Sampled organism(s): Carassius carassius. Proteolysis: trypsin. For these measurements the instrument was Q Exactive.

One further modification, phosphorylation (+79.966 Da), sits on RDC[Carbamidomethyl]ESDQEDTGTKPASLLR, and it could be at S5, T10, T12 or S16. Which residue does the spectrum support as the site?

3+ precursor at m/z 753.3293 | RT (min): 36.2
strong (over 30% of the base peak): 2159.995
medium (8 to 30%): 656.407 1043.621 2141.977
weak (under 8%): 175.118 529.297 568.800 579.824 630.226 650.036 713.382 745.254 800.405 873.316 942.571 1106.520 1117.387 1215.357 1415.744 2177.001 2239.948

Answer: S5 (RDC[Carbamidomethyl]ES[Phospho]DQEDTGTKPASLLR). Evidence: y10 at 1043.621, b9 at 1215.357 and y13 at 1415.744. Fits S5. Does not fit T10. Judged by y9 at 942.571, y10 at 1043.621 and y13 at 1415.744, the fit is to S5 and not to T12. Putting the modification on S5 matches y6 at 656.407, y10 at 1043.621 and y13 at 1415.744; putting it on S16 does not.

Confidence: very strong, 99%
Assigned peaks: y1 175.118, y6 656.407, y9 942.571, y10 1043.621, y11^2 579.824, y13 1415.744, b9 1215.357, y15-98^2 800.405, b5-98 630.226, b6-98 745.254, b7-98 873.316, b9-98 1117.387